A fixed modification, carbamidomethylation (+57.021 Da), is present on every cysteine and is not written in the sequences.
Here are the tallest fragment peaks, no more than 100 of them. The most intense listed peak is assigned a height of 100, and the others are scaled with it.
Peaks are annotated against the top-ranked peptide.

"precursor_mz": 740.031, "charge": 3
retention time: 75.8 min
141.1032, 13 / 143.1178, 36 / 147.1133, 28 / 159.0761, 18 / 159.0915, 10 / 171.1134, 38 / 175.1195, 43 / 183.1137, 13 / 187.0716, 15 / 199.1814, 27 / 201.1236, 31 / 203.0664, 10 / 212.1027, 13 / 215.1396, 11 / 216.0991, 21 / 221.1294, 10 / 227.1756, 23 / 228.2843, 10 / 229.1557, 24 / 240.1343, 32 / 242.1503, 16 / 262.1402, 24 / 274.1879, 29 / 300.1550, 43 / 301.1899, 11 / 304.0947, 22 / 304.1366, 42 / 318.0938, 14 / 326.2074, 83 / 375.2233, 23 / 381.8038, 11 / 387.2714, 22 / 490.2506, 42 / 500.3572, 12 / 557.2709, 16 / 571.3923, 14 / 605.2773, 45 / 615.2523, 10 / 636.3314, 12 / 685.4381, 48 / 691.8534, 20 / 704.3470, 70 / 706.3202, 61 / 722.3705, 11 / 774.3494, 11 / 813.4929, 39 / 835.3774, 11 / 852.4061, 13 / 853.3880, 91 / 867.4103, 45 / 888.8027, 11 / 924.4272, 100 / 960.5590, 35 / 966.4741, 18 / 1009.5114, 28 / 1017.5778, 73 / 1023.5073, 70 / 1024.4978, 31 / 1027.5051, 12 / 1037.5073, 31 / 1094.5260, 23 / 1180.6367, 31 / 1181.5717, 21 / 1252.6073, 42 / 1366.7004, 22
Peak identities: y1 (147.1133), y2 (262.1402), y3 (375.2233), y4 (490.2506), y5 (605.2773), y6 (706.3202), y7 (853.3880), y8 (966.4741), y9 (1023.5073), y10 (1094.5260), y11 (1181.5717), b5 (557.2709), b6 (704.3470), b7 (867.4103), b8 (924.4272), b9 (1037.5073), b12 (1252.6073), y7-H2O (835.3774), internal GL-CO (143.1178), internal SA (159.0761), internal GL (171.1134), internal LS-H2O (183.1137), internal LS (201.1236), internal NT (216.0991), internal AGI (242.1503)
First choice: RANNTFYGLSAGIFTN[Deamidated]DIDK, 99%
Modified residues: deamidation on N16
Molecular formula: C98H148N26O33
Explained intensity: 50%
Bond coverage: 15 of 19
Residues the ladder does not order: R1-T5

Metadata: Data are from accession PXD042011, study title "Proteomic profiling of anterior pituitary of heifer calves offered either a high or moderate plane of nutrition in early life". The sample comes from Bos taurus. The sample: material: anterior pituitary; time: 21 weeks of age. enzyme=trypsin. Spectra were recorded on Q Exactive HF using HCD fragmentation.